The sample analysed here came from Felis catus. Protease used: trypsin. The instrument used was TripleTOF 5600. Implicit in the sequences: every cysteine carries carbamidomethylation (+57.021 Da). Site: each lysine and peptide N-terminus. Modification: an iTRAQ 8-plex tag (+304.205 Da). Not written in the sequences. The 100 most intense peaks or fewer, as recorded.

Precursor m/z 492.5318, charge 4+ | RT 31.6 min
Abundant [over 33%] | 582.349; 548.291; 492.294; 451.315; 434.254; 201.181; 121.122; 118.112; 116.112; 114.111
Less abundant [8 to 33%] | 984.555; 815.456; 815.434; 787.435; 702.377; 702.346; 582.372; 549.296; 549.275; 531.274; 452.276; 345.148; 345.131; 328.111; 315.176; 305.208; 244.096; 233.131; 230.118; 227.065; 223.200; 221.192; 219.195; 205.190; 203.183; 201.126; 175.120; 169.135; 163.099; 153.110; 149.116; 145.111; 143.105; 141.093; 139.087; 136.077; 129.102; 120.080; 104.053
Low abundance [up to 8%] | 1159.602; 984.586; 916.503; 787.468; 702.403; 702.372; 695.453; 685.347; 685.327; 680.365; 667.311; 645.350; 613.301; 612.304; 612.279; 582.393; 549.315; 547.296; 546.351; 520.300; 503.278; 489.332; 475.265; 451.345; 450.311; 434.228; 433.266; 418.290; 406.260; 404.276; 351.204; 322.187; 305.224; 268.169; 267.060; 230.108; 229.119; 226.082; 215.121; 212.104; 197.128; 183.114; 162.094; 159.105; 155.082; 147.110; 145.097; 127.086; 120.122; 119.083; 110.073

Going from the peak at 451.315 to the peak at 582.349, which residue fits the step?
The separation is 131.034, consistent with methionine (M) at residue mass 131.040.

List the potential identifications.
* ENPGLTQDIIMK - 99%

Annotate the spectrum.
548.291 (b2), 451.315 (y1), 114.111 (tag reporter), 121.122 (tag reporter), 118.112 (tag reporter), 116.112 (tag reporter), 434.254 (b1), 582.349 (y2), 549.296 (b2 iso1), 531.274 (b2-NH3), 815.456 (b5), 104.053 (imm. M), 1159.602 (b8), 645.350 (b3), 406.260 (a1), 520.300 (a2), 702.372 (b4), 695.453 (y3), 685.347 (b4-NH3), 916.503 (b6), 120.122 (tag reporter)

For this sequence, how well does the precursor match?
By calculation the m/z is 492.5327, which means an error of -1.9 ppm.

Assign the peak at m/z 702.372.
Peak at m/z 702.372, assigned b4: the first 4 residues (ENPG), charge 1+.

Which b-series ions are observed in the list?
b1, b2, b3, b4, b5, b6 and b8.